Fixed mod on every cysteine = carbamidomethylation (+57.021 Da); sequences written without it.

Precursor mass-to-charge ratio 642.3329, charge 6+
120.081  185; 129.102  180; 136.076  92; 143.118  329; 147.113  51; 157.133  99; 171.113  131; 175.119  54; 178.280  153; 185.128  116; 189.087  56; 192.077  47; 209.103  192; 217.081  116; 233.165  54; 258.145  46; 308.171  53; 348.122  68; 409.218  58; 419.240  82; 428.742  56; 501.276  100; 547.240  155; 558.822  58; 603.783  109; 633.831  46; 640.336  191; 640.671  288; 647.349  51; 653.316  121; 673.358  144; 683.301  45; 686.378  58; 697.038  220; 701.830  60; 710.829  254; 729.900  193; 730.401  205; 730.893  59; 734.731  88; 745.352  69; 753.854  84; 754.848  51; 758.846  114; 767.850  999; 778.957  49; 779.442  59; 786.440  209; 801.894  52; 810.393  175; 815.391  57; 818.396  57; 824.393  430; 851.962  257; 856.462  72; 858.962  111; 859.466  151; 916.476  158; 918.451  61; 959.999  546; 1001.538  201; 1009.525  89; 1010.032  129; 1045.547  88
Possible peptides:
#1 IGHTGMETEHIVDNILAVSEMLSEKLPEKWQSVK (prob. 99%)
Modifications: none; Elemental formula: C169H274N44O54S2; Calculated mass: 3847.9488 Da; Mass error: +1.3 ppm; From protein: Ribosomal L1 domain-containing protein 1 (Rsl1d1, Q8BVY0); Position in protein: 215-248; Protein's organism: Mus musculus; Measured neutral mass: 3847.954 Da; Stretches of unproven order: I1-G2, G5-H10, E24-L26, P27-K29, W30-V33
Fragment ions: y1-H2O (129.102), a2 (143.118), y1 (147.113), int LA-CO (157.133), b2 (171.113), int LA (185.128), int SE-CO (189.087), int SE (217.081), int EK (258.145), b3 (308.171), int SEM (348.122), b4 (409.218), y8^2 (501.276), b10^2 (547.240), b11^2 (603.783), y16^3 (640.336), y16^3 isotope (640.671), y5 (647.349), b12^2 (653.316), y17^3 (673.358), y11^2 (686.378), y18^3 (697.038), b13-H2O^2 (701.830), b13^2 (710.829), y12^2 (729.900), y12^2 isotope (730.401), y19^3 (734.731), b14-H2O^2 (758.846), b14^2 (767.850), y13^2 (786.440), b15-H2O^2 (815.391), b15^2 (824.393), y14^2 (851.962), y15^2 (916.476), y16^2 (959.999), y8 (1001.538), y17^2 (1009.525), y17^2 isotope (1010.032)

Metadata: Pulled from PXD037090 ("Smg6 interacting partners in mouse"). The analysed material came from Mus musculus. Adult mouse testis lysate in nondenaturing buffer; IP with anti-SMG6, anti-SMG7 or rabbit IgG on Dynabeads Protein G; washed; nanoLC (C18, 30 min gradient) Orbitrap MS with HCD data-dependent acquisition. Sample conditions: material: chromatoid body from testis; genotype: Smg6 germ-cell conditional knockout (Ngn3-Cre); extract: DDX4 immunoprecipitation (chromatoid body isolation). Protease: trypsin. Spectra were acquired by HCD fragmentation; the instrument was LTQ Orbitrap Elite.